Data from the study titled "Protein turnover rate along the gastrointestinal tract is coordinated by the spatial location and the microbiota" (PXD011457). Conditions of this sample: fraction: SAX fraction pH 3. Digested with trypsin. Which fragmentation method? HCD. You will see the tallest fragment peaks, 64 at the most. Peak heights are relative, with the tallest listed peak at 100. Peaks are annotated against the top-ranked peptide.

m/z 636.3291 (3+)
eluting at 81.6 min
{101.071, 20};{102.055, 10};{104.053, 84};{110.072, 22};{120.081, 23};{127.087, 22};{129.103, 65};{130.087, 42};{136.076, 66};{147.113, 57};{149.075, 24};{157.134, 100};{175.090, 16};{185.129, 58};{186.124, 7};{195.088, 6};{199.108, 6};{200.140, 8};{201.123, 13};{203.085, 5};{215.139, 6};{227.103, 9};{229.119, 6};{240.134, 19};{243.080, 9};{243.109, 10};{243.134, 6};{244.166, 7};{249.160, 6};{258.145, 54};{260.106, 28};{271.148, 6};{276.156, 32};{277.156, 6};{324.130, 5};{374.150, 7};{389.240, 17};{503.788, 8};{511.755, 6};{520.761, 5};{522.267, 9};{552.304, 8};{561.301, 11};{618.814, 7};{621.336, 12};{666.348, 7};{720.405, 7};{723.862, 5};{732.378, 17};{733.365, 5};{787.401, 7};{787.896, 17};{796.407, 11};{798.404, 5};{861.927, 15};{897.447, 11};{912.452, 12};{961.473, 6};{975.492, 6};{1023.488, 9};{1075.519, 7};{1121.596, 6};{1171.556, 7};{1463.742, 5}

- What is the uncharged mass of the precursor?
  Multiplying (m/z − 1.00728) by 3 gives a neutral mass of 1905.965 Da.

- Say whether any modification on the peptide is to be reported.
  Yes, namely deamidation on N7.

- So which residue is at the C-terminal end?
  Lysine, i.e. K.

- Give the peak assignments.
  147.11 is y1; 276.16 is y2; 389.24 is y3; 552.30 is y4; 666.35 is y5; 503.79 is y8^2; 1121.60 is y9; 561.30 is y9^2; 618.81 is y10^2; 1463.74 is y12; 732.38 is y12^2; 796.41 is y13^2; 861.93 is y14^2; 897.45 is y15^2; 185.13 is b2; 129.10 is y1-H2O; 130.09 is y1-NH3; 258.15 is y2-H2O; 723.86 is y12-NH3^2; 787.40 is y13-H2O^2; 787.90 is y13-NH3^2; 157.13 is a2; 175.09 is internal AM-CO; 201.12 is internal LN[+0.9840]-CO; 203.09 is internal AM; 215.14 is internal LE-CO; 229.12 is internal LN[+0.9840]; 243.11 is internal QN; 243.13 is internal LE; 249.16 is internal YL-CO; 260.11 is internal MQ; 277.16 is internal YL; 374.15 is internal MQN; 101.07 is Q immonium; 102.06 is E immonium; 104.05 is M immonium; 136.08 is Y immonium

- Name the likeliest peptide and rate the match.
  LAMQNLN[+0.9840]DRLANYLEK, probability 0.90; or LAMQN[+0.9840]LNDRLANYLEK, probability 0.10
The fragments leave the site open.

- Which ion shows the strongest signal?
  The signal at m/z 157.134 corresponds to a2, namely the first 2 residues (LA), charge 1+, minus CO.

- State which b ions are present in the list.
  b2.